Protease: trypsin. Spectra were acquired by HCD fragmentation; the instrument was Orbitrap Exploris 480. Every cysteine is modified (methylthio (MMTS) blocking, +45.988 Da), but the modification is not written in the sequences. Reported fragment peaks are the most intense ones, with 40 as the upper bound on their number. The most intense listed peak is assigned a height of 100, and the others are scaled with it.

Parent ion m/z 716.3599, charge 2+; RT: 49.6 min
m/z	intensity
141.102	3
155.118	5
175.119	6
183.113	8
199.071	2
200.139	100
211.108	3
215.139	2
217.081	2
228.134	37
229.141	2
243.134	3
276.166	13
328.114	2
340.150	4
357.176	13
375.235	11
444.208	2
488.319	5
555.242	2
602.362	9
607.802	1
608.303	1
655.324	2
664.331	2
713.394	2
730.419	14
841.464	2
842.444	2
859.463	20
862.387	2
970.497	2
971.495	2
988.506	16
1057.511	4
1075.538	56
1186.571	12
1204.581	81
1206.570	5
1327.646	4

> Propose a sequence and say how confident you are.
1) NIESEEQNLVTR | 99%

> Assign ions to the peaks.
175.119	y1
276.166	y2
375.235	y3
488.319	y4
602.362	y5
730.419	y6
859.463	y7
988.506	y8
1075.538	y9
1204.581	y10
228.134	b2
357.176	b3
444.208	b4
713.394	y6-NH3
842.444	y7-NH3
970.497	y8-H2O
1186.571	y10-H2O
211.108	b2-NH3
340.150	b3-NH3
555.242	b5-H2O
200.139	a2
199.071	int ES-H2O
215.139	int IE-CO
217.081	int ES
243.134	int IE
971.495	y8-H2O 13C

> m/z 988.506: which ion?
Ion y8 is the peak at m/z 988.506: the last 8 residues (EEQNLVTR), charge 1+.

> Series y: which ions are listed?
y1, y2, y3, y4, y5, y6, y7, y8, y9 and y10.